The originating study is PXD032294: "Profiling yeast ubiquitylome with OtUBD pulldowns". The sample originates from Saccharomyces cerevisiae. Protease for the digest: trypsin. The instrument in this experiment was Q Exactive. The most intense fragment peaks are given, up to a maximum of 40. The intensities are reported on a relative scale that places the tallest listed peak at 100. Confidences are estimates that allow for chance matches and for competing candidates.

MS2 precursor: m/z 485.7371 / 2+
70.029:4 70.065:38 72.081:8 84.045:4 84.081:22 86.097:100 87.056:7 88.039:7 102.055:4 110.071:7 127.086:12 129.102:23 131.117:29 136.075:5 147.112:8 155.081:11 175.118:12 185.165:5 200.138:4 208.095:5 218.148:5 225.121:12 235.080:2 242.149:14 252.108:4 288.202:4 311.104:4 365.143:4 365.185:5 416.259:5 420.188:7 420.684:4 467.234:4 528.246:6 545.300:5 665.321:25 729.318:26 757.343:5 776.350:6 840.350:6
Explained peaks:
147.112	y1 +K
218.148	y2 +A
365.185	y3 +M(ox)
528.246	y4 +Y
729.318	y6 +SN
242.149	b2 +LQ
129.102	y1-H2O
200.138	y2-H2O
665.321	y6-CH4SO
840.350	y7-NH3
420.188	y7-H2O(2+)
225.121	b2-NH3
311.104	int YM(ox)
365.143	int SNY
84.045	imm(Q-NH3)
84.081	imm(K-NH3)
86.097	imm(L/I)
87.056	imm(N)
136.075	imm(Y)
Interpretation: LQSNYM(ox)AK
Match probability: 99%
Modified residues: oxidation on M6; Molecular formula: C41H67N11O14S; Calculated mass: 969.4590 Da; Intensity explained: 61%; Neutral mass: 969.460 Da; Order taken from the database: L1-Q2, S3-N4